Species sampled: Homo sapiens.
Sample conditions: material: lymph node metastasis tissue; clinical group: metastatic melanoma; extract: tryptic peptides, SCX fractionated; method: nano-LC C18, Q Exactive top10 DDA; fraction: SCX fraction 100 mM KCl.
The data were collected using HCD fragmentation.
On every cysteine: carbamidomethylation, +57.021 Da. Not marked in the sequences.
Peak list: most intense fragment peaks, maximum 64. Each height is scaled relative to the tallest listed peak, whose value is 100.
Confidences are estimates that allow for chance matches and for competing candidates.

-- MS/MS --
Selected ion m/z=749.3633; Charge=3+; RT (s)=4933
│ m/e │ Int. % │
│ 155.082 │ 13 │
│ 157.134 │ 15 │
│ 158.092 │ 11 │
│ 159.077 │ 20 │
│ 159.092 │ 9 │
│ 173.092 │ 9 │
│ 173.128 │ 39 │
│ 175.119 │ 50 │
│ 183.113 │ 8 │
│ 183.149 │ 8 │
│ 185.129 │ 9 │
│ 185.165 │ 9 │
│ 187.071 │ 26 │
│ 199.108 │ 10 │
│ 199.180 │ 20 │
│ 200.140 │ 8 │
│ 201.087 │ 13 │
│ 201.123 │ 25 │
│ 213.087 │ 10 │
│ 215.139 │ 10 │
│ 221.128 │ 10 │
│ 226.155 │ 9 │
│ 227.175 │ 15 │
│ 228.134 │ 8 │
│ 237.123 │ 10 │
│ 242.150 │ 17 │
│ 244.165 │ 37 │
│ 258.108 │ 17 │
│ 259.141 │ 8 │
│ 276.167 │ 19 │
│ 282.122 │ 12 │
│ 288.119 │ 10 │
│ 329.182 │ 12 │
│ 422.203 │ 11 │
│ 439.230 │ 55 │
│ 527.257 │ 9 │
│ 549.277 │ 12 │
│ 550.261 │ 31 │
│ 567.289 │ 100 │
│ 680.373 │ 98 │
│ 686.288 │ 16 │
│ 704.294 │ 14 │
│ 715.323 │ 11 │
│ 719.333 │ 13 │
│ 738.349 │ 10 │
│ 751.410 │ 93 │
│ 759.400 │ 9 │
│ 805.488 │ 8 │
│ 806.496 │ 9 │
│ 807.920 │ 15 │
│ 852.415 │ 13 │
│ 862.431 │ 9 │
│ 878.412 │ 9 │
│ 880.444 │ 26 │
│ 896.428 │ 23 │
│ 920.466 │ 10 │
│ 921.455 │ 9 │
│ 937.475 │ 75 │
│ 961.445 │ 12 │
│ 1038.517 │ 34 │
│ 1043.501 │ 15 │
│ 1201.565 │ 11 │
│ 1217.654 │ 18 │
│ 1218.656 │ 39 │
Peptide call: KSLQ(+0.98)WMAGGTFTGEALQYTR - fair or KSLQWMAGGTFTGEALQYTR via the M+1 peak - speculative
Source protein: Collagen alpha-1(VI) chain (COL6A1, P12109) | Protein positions: 692-711 | Observed mass: 2245.068 Da
Fragment matches for the leading candidate: y1 (175.119); y2 (276.167); y3 (439.230); y4 (567.289); y5 (680.373); y6 (751.410); y8 (937.475); y9 (1038.517); y1-NH3 (158.092); y2-NH3 (259.141); y3-NH3 (422.203); y4-H2O (549.277); y4-NH3 (550.261); b2-NH3 (199.108); b10-H2O (1043.501); internal AL-CO (157.134); internal GT (159.077); internal EA-CO (173.092); internal SL-CO (173.128); internal SL-H2O (183.113); internal AL (185.129); internal GE (187.071); internal EA (201.087); internal SL (201.123); internal LQ (242.150); internal GEA (258.108); internal TGE (288.119); immonium W (159.092)